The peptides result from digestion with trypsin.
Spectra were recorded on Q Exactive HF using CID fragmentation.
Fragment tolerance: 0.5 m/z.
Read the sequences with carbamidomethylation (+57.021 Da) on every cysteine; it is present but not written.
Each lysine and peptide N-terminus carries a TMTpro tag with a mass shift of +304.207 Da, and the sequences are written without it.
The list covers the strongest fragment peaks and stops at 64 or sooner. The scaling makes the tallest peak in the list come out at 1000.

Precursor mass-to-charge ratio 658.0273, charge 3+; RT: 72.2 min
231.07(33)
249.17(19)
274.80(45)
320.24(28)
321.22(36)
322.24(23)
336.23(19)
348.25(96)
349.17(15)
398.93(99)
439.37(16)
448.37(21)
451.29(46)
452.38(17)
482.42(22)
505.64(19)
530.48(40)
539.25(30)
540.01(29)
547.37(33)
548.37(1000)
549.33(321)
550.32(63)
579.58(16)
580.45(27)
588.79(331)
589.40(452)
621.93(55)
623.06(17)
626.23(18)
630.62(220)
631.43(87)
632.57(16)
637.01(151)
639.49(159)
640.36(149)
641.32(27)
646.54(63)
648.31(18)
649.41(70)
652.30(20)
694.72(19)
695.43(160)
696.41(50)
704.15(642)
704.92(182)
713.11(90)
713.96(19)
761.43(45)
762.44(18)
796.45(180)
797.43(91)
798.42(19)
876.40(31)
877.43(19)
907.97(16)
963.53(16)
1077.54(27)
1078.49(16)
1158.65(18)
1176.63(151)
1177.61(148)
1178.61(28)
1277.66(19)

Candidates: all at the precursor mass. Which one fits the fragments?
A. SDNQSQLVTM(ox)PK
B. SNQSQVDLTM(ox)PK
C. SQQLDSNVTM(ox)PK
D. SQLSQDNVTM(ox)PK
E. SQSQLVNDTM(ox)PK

C, sequence SQQLDSNVTM(ox)PK.

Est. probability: 99%
Ion assignments: y2+ (548.37), b10-H2O++ (704.15), b8++ (588.79), y2+ iso1 (549.33), b9-H2O++ (630.62), y4+ (796.45), y3+ (695.43), b9++ (639.49), b8+ (1176.63), y4++ (398.93), y3++ (348.25), y4+ iso1 (797.43), b10++ (713.11), y3+ iso1 (696.41), y1+ (451.29), y2++ (274.80), b4+ (761.43), b5+ (876.40), b7++ (539.25), b7+ (1077.54), b6++ (482.42), y5++ (448.37), b5+ iso1 (877.43), b9+ (1277.66), b4+ iso1 (762.44), b3+ (648.31), y1+ iso1 (452.38), b6+ (963.53), b7+ iso1 (1078.49)